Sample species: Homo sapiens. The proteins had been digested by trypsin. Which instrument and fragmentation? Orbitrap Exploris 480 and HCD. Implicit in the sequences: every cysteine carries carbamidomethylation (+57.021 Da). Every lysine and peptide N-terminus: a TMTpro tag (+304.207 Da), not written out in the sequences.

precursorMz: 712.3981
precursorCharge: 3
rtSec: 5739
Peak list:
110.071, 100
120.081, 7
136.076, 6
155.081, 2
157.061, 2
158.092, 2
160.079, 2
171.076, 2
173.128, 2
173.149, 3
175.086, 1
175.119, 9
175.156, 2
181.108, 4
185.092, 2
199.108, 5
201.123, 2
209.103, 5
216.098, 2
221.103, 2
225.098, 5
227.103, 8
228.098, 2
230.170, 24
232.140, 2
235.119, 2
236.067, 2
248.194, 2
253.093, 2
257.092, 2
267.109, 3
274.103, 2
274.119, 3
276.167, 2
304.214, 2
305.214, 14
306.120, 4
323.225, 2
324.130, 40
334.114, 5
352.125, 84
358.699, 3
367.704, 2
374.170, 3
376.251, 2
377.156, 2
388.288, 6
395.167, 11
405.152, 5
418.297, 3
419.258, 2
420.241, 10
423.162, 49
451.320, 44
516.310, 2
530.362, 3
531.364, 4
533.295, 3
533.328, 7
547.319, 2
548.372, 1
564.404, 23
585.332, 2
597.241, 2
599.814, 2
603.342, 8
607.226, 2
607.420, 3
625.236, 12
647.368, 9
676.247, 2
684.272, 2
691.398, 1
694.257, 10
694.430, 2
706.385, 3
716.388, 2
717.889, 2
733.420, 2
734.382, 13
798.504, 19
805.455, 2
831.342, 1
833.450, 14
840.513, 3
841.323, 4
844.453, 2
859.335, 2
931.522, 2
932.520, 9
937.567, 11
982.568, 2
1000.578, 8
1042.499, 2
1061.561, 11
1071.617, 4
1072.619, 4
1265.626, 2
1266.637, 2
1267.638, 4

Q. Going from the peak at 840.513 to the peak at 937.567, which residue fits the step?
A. Difference 97.054, in line with proline (P) (residue mass 97.053).

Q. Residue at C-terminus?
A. Lysine (K)

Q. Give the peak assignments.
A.
mz,ion
110.071,imm. H
120.081,imm. F
305.214,whole tag
374.170,int PEF
451.320,y1
516.310,b2
564.404,y2
585.332,b3-H2O
599.814,b8²⁺
603.342,b3
706.385,a4
734.382,b4
805.455,a5
833.450,b5
840.513,y4
932.520,b6
937.567,y5
1061.561,b7

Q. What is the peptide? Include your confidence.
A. PNSMVVEHPEFLK (confidence 99%)

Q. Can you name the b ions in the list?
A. b2, b3, b4, b5, b6, b7 and b8.